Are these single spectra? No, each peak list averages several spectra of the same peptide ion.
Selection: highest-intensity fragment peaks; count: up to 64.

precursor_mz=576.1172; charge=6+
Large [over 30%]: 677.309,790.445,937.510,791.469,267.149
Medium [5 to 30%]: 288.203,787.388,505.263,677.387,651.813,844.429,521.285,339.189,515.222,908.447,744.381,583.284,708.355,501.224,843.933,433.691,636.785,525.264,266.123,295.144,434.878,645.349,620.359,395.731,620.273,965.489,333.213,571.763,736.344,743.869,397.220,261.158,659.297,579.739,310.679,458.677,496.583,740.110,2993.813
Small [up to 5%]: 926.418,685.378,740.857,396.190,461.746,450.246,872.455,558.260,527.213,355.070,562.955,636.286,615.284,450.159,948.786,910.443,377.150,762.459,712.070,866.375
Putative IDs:
1. FFTVLDDDRHNYLEISAIHNEEGYREIR (prob. 0.99)
Molecular formula: C153H227N43O49; Theoretical neutral mass: 3450.6593 Da; Share of listed intensity explained: 30%; Bond coverage: 14 of 27; Protein's organism: Escherichia coli
Labelled peaks: 267.15 [a2]; 288.20 [y2]; 787.39 [y13 2+]; 651.81 [y10 2+]; 908.45 [y15 2+]; 744.38 [y12 2+ iso1]; 583.28 [y9 2+]; 708.36 [y11 2+]; 843.93 [y14 2+]; 525.26 [y13 3+]; 295.14 [b2]; 434.88 [y10 3+]; 743.87 [y12 2+]; 397.22 [y6 2+]; 396.19 [b3]; 461.75 [y7 2+]; 562.96 [y14 3+]; 615.28 [b10-NH3 2+]; 948.79 [y23 3+]; 910.44 [y22 3+]

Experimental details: Source species: Escherichia coli. The spectra were recorded with HCD fragmentation.